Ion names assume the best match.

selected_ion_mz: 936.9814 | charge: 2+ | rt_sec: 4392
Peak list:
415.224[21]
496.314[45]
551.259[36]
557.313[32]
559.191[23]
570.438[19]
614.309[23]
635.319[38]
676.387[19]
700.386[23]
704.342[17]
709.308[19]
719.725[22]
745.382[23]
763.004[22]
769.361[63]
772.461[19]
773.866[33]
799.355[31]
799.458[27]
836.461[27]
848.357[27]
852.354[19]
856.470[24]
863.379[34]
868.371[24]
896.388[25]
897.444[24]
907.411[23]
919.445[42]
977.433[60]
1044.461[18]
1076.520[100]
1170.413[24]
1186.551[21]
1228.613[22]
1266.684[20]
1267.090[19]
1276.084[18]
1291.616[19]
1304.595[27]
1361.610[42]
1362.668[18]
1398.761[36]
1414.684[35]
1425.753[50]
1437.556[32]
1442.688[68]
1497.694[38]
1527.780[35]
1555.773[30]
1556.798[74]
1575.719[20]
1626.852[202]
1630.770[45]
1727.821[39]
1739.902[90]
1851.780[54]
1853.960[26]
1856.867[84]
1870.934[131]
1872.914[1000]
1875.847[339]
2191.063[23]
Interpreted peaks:
ion	m/z
b5	614.309
b10	1228.613
b12	1442.688
b13	1555.773
b14	1626.852
b15	1739.902
a13	1527.780
Ranking: {"SRIEQKEELDDVIALD": "90%"}
Mods: none | Formula: C79H133N21O31 | Mass error: +0.3 ppm | Matched intensity: 13% | Bonds covered: 6 of 15 | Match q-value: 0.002 | From protein: SUMO-activating enzyme subunit 2 (UBA2, Q9UBT2) | Order not fixed by the main ion series: S1-Q5, K6-D10, D11-V12

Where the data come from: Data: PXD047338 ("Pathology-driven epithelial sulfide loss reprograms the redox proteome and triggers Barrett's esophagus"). Organism of origin: Homo sapiens. The sample: material: esophageal biopsy. Proteins were digested with trypsin. Spectra were acquired on timsTOF Pro 2.